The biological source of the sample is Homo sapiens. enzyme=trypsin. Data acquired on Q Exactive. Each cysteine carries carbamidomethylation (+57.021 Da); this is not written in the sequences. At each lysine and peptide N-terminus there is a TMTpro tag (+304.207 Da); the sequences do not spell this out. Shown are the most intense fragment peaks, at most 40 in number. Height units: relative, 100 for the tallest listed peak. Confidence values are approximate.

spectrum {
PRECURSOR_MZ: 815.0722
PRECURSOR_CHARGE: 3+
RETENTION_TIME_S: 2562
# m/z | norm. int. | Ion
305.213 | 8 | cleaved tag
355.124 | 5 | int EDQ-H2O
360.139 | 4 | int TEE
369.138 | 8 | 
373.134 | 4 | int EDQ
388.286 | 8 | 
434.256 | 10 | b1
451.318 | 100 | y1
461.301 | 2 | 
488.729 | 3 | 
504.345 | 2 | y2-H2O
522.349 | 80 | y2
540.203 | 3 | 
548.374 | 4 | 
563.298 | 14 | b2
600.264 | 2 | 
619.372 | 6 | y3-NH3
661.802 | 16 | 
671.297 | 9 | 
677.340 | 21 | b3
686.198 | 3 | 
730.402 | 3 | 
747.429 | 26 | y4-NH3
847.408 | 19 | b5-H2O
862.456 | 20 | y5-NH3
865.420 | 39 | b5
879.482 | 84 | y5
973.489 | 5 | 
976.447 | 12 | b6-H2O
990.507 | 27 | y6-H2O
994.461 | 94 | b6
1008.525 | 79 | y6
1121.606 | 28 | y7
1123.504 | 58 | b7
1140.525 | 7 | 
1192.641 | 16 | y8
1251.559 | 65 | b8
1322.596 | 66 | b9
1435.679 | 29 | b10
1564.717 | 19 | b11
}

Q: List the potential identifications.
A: EENSTEEQALEDQNAK
Est. probability: 99%
Next best: none found

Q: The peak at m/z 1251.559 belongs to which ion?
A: The annotation at m/z 1251.559 is b8, which stands for the first 8 residues (EENSTEEQ), charge 1+.

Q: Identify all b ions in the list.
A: b1, b2, b3, b5, b6, b7, b8, b9, b10 and b11.

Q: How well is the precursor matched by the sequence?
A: Since the calculated m/z is 815.0742, the error works out to -2.4 ppm.